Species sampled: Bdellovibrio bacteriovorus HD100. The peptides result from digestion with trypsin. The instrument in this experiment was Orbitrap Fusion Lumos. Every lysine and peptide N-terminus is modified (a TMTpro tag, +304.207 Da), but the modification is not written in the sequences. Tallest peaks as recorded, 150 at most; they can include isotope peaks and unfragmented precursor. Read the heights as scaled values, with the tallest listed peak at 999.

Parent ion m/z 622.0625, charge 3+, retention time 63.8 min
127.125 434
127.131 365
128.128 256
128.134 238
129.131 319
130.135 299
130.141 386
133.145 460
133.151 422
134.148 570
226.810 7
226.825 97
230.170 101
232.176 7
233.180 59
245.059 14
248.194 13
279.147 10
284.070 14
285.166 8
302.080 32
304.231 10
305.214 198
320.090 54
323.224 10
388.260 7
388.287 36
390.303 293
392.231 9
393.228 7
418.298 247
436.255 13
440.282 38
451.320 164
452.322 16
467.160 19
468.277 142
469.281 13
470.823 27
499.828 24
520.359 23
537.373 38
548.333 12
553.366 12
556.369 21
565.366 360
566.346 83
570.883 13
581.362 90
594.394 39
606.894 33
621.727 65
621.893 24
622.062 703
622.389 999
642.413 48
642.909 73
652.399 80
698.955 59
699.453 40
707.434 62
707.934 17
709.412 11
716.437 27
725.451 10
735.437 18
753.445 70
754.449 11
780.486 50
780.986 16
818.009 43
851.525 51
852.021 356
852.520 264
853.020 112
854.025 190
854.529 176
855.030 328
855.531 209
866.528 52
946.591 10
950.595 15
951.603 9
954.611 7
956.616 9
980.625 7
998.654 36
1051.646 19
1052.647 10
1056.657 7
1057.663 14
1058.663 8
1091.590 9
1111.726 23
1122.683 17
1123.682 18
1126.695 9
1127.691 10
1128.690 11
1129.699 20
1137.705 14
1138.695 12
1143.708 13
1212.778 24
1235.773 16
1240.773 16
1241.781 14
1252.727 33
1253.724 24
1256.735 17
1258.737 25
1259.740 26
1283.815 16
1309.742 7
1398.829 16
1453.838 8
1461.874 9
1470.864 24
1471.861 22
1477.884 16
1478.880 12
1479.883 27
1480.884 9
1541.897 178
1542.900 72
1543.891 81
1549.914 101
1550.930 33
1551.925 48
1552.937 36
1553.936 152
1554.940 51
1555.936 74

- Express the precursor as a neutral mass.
  The neutral mass is 1863.166 Da, from (m/z − 1.00728) × 3.

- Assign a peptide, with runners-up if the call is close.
  YLATIKDK, 0.99

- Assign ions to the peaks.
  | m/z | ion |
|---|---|
| 622.062 | parent^3 |
| 134.148 | reporter ion |
| 133.145 | reporter ion |
| 127.125 | reporter ion |
| 133.151 | reporter ion |
| 130.141 | reporter ion |
| 127.131 | reporter ion |
| 129.131 | reporter ion |
| 130.135 | reporter ion |
| 128.128 | reporter ion |
| 128.134 | reporter ion |
| 305.214 | cleaved tag |
| 451.320 | y_1 |
| 468.277 | b_1 |
| 581.362 | b_2 |
| 566.346 | y_2 |
| 652.399 | b_3 |
| 642.909 | y_6^2 M+1 |
| 753.445 | b_4 |
| 707.434 | b_7^2 |
| 698.955 | y_7^2 |
| 866.528 | b_5 |
| 642.413 | y_6^2 |
| 699.453 | y_7^2 M+1 |
| 440.282 | a_1 |
| 998.654 | y_3 |
| 606.894 | y_5^2 |
| 499.828 | y_3^2 |
| 1212.778 | y_5 |
| 1111.726 | y_4 |
| 556.369 | y_4^2 |
| 735.437 | b_4-H2O |
| 707.934 | b_7^2 M+1 |
| 452.322 | y_1 M+1 |
| 1283.815 | y_6 |
| 469.281 | b_1 M+1 |
| 548.333 | y_2-H2O |
| 553.366 | a_2 |
| 754.449 | b_4 M+1 |
| 725.451 | a_4 |

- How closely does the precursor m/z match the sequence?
  m/z calculated: 622.0623. Resulting error: +0.3 ppm.

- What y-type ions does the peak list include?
  y1, y2, y3, y4, y5, y6 and y7.